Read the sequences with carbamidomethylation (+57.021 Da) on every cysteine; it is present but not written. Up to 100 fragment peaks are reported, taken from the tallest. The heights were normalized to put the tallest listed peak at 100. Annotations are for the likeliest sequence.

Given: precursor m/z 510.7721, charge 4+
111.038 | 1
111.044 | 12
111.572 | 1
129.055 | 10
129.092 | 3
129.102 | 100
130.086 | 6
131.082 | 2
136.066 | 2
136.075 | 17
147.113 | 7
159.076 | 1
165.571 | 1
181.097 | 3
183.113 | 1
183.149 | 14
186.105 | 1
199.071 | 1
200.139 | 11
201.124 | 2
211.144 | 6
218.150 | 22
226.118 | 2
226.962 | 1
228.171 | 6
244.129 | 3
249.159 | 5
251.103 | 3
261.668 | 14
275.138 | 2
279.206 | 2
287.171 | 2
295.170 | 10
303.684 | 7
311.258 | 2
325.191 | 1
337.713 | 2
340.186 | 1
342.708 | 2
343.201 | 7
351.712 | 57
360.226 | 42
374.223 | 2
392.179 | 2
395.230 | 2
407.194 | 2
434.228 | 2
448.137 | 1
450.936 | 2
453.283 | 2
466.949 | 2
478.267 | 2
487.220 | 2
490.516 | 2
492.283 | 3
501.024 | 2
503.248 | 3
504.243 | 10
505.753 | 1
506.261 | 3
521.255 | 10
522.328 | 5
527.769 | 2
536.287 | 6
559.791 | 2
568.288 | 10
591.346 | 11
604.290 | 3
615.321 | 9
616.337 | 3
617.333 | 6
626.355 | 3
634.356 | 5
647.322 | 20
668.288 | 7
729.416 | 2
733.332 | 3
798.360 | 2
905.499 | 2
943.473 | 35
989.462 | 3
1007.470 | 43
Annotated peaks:
- y1 +K, 147.11
- y2 +A, 218.15
- y4 +SE, 434.23
- y5 +S, 521.26
- y6 +M(ox), 668.29
- y9 +PLE, 1007.47
- y9 2+, 504.24
- y10 2+ +K, 568.29
- y12 2+ +SA, 647.32
- b2 +KV, 228.17
- b5 +KDY, 634.36
- b6 2+ +I, 374.22
- b8 +SA, 905.50
- b14 3+, 536.29
- y1-H2O, 129.10
- y1-NH3, 130.09
- y2-H2O, 200.14
- y2-NH3, 201.12
- y5-H2O, 503.25
- y6-CH4SO, 604.29
- y7-CH4SO, 733.33
- y9-CH4SO, 943.47
- y9-H2O, 989.46
- y12-CH4SO 2+, 615.32
- b2-NH3, 211.14
- b4-H2O, 453.28
- b5-H2O, 616.34
- b5-NH3, 617.33
- internal SAK, 287.17
- internal PLE, 340.19
- internal DYI, 392.18
- internal KDY, 407.19
- internal PLEM(ox), 487.22
- internal VKDY, 506.26
- immonium Y, 136.08
Sequence: KVKDYISAKPLEM(ox)SSEAK, 0.99
Calculated mass: 2039.0609 Da | Precursor mass error: -0.8 ppm | Matched intensity: 59% | From protein: StAR-related lipid transfer protein 7, mitochondrial (STARD7, Q9NQZ5) | Organism: Homo sapiens | Precursor neutral mass: 2039.059 Da | Residues whose order the peaks leave open: K1-V2, K3-Y5, S7-A8, P10-E12, S15-E16

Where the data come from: The analysed material came from Homo sapiens. Fragmentation mode: HCD.